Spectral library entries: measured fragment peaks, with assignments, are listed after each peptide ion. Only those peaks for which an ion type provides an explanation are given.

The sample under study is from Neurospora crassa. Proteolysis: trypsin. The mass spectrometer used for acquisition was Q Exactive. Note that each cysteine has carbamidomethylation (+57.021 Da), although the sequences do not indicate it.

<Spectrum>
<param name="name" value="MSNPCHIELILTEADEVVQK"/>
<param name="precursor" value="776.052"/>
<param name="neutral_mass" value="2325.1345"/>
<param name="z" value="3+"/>
<moz>101.072 102.056 104.053 110.072 129.103 130.087 147.113 257.161 258.145 275.173 374.241 415.183 637.282 717.384 750.367 788.415 917.457 969.395 1018.506 1082.472 1195.567</moz>
<h>17 14 19 80 100 18 24 12 18 14 19 8 9 11 12 18 10 16 13 20 8</h>
<ann>"immonium Q" "immonium E" "immonium M" "immonium H" "y1-H2O" "y1-NH3" "y1" "y2-H2O" "y2-NH3" "y2" "y3" "int ADEV" "int PCHIE" "y6" "int PCHIEL" "y7" "y8" "b8" "y9" "b9" "b10"</ann>
</Spectrum>
Estimated confidence: 0.99